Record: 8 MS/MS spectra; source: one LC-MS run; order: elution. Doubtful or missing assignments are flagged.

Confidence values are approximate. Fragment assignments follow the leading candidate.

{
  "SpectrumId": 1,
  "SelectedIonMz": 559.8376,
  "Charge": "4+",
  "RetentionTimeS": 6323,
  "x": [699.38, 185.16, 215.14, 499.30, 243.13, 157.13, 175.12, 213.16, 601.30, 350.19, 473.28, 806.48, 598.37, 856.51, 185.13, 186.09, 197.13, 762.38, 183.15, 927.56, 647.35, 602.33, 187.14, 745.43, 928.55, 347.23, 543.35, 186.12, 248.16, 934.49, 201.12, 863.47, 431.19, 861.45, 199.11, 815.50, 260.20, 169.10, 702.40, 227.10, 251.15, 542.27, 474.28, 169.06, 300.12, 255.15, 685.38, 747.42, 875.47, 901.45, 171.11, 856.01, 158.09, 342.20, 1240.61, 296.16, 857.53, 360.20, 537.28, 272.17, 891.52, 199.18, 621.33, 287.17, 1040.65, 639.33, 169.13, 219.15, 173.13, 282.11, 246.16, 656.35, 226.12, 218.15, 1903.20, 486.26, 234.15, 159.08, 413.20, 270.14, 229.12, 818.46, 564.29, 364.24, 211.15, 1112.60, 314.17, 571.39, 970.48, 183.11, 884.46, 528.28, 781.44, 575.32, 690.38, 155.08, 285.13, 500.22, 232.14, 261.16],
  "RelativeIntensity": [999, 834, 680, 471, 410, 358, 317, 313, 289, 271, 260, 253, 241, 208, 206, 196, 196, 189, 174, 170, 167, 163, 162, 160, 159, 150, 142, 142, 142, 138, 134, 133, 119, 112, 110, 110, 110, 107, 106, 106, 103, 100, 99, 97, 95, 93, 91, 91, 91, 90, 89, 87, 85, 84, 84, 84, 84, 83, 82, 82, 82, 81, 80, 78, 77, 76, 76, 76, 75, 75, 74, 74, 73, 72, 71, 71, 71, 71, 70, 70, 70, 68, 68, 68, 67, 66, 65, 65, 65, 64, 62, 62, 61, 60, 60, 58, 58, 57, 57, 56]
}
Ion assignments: {"185.16": "a2", "213.16": "b2", "215.14": "y4-NH3++", "248.16": "y2", "296.16": "ELA-H2O internal", "314.17": "ELA internal", "342.20": "b3", "347.23": "y3", "543.35": "y5", "806.48": "y15++", "856.01": "y16++", "856.51": "y8", "891.52": "y17++", "927.56": "y9", "1040.65": "y10"}
Candidate sequences: {"VIELAVGDLTK(cam)IAGQKPVVTK": "moderate"}

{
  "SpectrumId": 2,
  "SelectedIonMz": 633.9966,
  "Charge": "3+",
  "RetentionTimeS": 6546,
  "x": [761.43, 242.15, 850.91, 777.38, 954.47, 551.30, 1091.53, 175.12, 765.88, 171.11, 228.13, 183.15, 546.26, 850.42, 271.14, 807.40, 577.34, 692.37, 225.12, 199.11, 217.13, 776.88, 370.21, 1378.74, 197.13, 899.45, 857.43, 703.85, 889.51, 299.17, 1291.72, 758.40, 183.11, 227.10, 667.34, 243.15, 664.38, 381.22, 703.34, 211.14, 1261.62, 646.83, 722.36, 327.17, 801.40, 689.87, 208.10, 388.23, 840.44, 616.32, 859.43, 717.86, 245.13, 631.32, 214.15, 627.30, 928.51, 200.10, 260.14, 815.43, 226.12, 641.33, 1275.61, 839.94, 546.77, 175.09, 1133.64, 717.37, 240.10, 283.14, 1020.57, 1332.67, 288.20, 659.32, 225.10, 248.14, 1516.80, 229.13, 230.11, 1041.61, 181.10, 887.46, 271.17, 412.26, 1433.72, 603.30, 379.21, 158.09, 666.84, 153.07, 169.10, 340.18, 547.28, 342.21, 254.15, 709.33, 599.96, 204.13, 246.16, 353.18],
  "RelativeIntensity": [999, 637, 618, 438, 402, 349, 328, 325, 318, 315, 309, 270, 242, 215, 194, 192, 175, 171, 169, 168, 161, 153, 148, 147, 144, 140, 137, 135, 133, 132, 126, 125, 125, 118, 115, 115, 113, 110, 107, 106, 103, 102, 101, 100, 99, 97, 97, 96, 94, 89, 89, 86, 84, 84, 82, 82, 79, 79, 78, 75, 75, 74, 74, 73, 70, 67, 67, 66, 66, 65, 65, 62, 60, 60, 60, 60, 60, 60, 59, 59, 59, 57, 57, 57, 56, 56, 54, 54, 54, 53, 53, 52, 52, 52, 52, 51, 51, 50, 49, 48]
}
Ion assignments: {"158.09": "y1-NH3", "175.12": "y1", "228.13": "b3", "229.13": "y2-NH3", "230.11": "TAG internal", "242.15": "AVA internal", "246.16": "y2", "271.17": "a4", "299.17": "b4", "327.17": "PTAG internal", "342.21": "a5", "370.21": "b5", "379.21": "AGLH internal", "546.26": "y9++", "577.34": "y5", "631.32": "y11++", "666.84": "y12++", "692.37": "y6", "717.37": "y13++", "765.88": "y14++", "801.40": "y15++", "807.40": "y7", "928.51": "b11-H2O", "954.47": "y8", "1091.53": "y9", "1261.62": "y11", "1332.67": "y12", "1433.72": "y13"}
Candidate sequences: {"GAVAAPTAGLHFDDALFAR": "very strong"}

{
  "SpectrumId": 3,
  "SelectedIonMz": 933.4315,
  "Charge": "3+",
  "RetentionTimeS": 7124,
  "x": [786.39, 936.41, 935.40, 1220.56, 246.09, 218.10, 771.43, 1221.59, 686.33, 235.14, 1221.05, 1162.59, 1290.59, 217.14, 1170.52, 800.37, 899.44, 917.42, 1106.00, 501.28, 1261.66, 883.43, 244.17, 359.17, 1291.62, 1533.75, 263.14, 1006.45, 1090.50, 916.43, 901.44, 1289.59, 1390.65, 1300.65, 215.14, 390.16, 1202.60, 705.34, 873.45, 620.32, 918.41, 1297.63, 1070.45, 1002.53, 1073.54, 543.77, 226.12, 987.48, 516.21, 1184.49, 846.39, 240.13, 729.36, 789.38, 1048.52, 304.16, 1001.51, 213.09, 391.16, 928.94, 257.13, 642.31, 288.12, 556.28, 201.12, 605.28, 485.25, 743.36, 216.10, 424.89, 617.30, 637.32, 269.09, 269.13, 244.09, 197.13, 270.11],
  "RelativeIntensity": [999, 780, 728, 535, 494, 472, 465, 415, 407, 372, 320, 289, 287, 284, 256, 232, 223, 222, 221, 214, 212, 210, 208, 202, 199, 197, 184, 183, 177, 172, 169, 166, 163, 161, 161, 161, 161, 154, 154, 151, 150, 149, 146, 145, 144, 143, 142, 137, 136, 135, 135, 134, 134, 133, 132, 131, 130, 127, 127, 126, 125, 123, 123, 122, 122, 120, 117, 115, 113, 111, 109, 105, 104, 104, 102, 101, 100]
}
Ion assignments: {"218.10": "a2", "244.09": "DGA internal", "246.09": "b2", "359.17": "b3", "501.28": "y4", "729.36": "y6", "786.39": "y7", "846.39": "y16-NH3++", "883.43": "y17++", "918.41": "b9", "1006.45": "y19++", "1106.00": "y21++", "1220.56": "y24++"}
Candidate sequences: {"NMITGAAQMDGAILVC(cam)SAADGPMPQTR and a sodium ion in place of a proton (+21.982 Da), position not fixed by the fragments": "very weak"}

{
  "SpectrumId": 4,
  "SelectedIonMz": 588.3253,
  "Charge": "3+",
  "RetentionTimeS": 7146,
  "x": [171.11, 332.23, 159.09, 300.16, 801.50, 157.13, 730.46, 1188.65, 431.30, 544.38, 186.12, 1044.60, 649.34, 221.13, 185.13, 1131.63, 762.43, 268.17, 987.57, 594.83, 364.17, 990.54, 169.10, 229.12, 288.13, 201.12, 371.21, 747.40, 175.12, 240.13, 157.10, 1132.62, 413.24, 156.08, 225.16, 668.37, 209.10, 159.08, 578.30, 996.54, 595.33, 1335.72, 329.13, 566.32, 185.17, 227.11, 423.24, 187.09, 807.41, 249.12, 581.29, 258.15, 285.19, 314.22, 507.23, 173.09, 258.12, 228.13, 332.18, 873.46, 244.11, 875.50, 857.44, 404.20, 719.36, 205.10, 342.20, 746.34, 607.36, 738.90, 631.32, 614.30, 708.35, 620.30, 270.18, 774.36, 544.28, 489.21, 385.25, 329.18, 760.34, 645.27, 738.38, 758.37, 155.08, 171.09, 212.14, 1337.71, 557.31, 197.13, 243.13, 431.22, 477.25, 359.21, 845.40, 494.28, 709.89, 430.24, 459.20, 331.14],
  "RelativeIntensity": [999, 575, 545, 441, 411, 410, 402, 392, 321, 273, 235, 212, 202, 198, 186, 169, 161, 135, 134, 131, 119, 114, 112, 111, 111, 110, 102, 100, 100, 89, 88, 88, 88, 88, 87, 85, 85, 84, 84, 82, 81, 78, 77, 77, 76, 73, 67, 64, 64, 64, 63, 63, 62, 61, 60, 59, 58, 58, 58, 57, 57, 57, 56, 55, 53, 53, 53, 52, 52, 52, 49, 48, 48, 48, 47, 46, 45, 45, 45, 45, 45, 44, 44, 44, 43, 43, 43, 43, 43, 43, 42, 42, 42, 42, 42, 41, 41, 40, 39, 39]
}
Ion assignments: {"157.10": "VG internal", "159.08": "GT internal", "159.09": "immonium W", "171.11": "b2", "186.12": "y1-H2O", "205.10": "FG internal", "221.13": "TF-CO internal", "228.13": "AVG internal", "244.11": "GW internal", "249.12": "TF internal", "270.18": "b3", "314.22": "y2-H2O", "329.18": "AVGT internal", "331.14": "SGW internal", "332.23": "y2", "371.21": "AWL internal", "431.30": "y3", "544.38": "y4", "557.31": "b6-H2O", "566.32": "y9++", "594.83": "y10++", "668.37": "y11++", "709.89": "y12-H2O++", "719.36": "b8", "730.46": "y5", "747.40": "y13++", "801.50": "y6", "987.57": "y7", "1044.60": "y8", "1131.63": "y9", "1188.65": "y10", "1335.72": "y11"}
Candidate sequences: {"VAVGTFGSGWAWLVKK(cam)": "moderate", "VAVGTFGSGWAWLVK(cam)K": "very weak"}
The fragments leave the site open.

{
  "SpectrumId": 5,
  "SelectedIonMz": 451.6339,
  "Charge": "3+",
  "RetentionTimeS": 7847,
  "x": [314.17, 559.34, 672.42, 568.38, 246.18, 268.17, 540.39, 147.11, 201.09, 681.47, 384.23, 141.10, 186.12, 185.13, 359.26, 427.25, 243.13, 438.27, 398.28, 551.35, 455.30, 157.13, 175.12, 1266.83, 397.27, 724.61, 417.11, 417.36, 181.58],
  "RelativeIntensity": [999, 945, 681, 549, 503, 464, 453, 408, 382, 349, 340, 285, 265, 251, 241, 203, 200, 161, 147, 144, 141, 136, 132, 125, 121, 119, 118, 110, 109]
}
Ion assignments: {"147.11": "y1", "157.13": "LA-CO internal", "185.13": "LA internal", "201.09": "AE internal", "243.13": "EI internal", "246.18": "y2", "268.17": "b2-NH3", "314.17": "LAE internal", "359.26": "y3", "398.28": "b3", "427.25": "ILAE internal", "438.27": "b4-NH3", "455.30": "b4", "540.39": "a5", "559.34": "y5", "568.38": "b5", "672.42": "y6", "681.47": "b6"}
Candidate sequences: {"(cam)-VKLGLILAEIVK": "weak", "VK(cam)LGLILAEIVK": "very weak"}
The fragments leave the site open.

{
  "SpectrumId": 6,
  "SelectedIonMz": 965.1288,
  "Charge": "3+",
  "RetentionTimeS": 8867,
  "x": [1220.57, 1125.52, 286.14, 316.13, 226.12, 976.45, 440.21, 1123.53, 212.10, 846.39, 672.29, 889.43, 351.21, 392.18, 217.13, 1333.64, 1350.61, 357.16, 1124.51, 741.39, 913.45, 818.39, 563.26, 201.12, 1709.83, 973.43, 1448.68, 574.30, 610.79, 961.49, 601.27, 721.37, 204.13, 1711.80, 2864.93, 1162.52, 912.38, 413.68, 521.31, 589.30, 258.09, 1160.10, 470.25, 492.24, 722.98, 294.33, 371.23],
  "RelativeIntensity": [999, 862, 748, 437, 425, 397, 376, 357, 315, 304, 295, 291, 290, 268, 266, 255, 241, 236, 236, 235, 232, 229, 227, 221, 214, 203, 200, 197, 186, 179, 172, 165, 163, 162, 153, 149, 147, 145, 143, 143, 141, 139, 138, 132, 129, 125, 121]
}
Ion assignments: {"286.14": "b3", "316.13": "PAM(ox) internal", "357.16": "PC(cam)V internal", "470.25": "PC(cam)VI internal", "574.30": "y4", "610.79": "y10++", "818.39": "y6", "846.39": "y14-H2O++", "889.43": "y7", "961.49": "y16++", "976.45": "y8", "1123.53": "y9", "1220.57": "y10", "1333.64": "y11", "1350.61": "b24-H2O++", "1448.68": "y12"}
Candidate sequences: {"GLDIPAM(ox)PC(cam)VINFDLPFSAEDYVHR as its M+1 isotope": "strong"}

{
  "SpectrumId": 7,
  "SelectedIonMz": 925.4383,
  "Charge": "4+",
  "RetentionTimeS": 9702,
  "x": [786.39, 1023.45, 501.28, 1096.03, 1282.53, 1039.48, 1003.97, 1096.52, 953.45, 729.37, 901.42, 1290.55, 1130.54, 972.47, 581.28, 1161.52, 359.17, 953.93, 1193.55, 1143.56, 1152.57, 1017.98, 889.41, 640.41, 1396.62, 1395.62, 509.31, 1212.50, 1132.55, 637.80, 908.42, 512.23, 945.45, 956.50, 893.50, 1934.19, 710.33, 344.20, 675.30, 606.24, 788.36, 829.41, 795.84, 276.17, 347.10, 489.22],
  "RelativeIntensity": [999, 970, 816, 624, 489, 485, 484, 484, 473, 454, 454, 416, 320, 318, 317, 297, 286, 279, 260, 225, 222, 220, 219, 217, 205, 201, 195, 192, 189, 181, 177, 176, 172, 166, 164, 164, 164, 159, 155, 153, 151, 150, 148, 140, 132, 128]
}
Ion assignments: no assignments
Candidate sequences: unassigned

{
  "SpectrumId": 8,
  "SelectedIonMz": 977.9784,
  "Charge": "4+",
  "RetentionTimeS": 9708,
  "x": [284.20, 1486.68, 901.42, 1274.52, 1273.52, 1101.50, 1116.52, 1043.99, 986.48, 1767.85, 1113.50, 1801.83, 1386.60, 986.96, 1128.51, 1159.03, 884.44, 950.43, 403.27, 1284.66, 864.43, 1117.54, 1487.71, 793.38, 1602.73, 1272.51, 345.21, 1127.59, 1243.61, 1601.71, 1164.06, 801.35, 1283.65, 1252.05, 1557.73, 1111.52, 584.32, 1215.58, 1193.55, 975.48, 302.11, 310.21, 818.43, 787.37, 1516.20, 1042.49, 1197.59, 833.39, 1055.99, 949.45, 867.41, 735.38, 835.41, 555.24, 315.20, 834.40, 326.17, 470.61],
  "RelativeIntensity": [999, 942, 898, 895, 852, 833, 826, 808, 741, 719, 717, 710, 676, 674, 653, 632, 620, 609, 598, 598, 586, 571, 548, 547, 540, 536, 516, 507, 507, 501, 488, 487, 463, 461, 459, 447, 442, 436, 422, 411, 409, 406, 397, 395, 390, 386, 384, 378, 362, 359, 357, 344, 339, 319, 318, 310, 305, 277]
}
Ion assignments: {"735.38": "b13++", "818.43": "y8", "884.44": "y16++", "1042.49": "y19++", "1111.52": "b21-NH3++", "1128.51": "y21++", "1164.06": "y22++", "1193.55": "y11", "1283.65": "b12", "1284.66": "b12 isotope", "1557.73": "y14", "1767.85": "y16"}
Candidate sequences: {"MNINVGIHYLGAWLAGN(deam)GC(cam)VPIHNLMEDAATAEISR": "strong"}

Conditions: Derived from Cupriavidus metallidurans CH34. Ultrasonication, ultracentrifugation into soluble and membrane fractions, SP3 digestion with trypsin/Lys-C, C18 cleanup; 180 min nanoLC gradient, Orbitrap Exploris 480 with FAIMS, label-free. Peptides were generated by digestion with trypsin. Note that the data were acquired on Orbitrap Exploris 480 with HCD fragmentation.